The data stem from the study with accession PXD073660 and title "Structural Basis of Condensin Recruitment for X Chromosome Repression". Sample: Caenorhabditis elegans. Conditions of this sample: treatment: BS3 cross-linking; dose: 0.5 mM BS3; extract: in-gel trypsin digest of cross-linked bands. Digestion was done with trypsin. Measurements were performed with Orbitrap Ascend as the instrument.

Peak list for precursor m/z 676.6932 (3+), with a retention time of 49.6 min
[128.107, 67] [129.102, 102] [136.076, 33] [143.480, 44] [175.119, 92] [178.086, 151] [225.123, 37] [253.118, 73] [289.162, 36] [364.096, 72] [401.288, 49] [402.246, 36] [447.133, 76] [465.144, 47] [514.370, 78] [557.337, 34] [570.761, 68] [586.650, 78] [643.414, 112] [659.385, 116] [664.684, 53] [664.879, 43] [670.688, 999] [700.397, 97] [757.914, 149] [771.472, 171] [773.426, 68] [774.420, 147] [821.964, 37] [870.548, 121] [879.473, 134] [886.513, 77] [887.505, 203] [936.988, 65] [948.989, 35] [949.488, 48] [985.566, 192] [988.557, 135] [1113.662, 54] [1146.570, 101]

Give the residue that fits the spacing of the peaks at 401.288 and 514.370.
That is a gap of 113.082, so it matches leucine or isoleucine (L/I) (residue mass 113.084).

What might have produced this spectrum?
* [Acetyl]-IDDKDASQKDVQELLLR (prob. 85%)

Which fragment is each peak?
{"a1+": 128.11, "y1+": 175.12, "b2-H2O+": 253.12, "y3+": 401.29, "y4+": 514.37, "y9++": 557.34, "b10-H2O++": 570.76, "y15+++": 586.65, "y5+": 643.41, "y11++": 664.88, "prec-H2O+++": 670.69, "y12++": 700.40, "y13++": 757.91, "y6+": 771.47, "y14++": 821.96, "y7+": 870.55, "y15++": 879.47, "y16++": 936.99, "y8+": 985.57, "y9+": 1113.66}